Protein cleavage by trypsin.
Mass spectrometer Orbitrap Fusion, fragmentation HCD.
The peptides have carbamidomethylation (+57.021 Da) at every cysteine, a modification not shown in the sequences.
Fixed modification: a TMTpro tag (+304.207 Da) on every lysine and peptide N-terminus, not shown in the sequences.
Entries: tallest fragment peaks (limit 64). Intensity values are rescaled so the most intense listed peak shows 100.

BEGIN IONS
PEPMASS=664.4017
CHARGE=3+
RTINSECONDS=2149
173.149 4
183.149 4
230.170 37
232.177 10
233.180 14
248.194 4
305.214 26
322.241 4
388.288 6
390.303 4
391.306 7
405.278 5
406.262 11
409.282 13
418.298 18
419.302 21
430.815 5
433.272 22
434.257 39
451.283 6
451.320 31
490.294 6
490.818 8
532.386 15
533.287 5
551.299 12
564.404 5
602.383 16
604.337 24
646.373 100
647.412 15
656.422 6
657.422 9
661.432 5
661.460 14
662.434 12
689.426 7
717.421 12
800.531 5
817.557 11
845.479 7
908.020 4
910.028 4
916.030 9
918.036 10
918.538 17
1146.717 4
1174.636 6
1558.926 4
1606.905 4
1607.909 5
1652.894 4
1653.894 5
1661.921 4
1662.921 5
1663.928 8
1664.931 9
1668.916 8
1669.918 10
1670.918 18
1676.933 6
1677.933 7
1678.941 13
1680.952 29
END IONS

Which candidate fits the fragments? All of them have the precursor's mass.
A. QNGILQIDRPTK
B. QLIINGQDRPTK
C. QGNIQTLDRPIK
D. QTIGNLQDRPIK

Answer: C
Series b and y, matched ions: 5 for A, 3 for B, 13 for C and 9 for D.

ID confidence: 99%
Matched peaks: 451.320 y1, 564.404 y2, 661.460 y3, 817.557 y4, 409.282 y4++, 1146.717 y7, 1558.926 y11, 433.272 b1, 490.294 b2, 604.337 b3, 717.421 b4, 845.479 b5, 1174.636 b8, 800.531 y4-NH3, 405.278 a1, 689.426 a4, 305.214 tag ion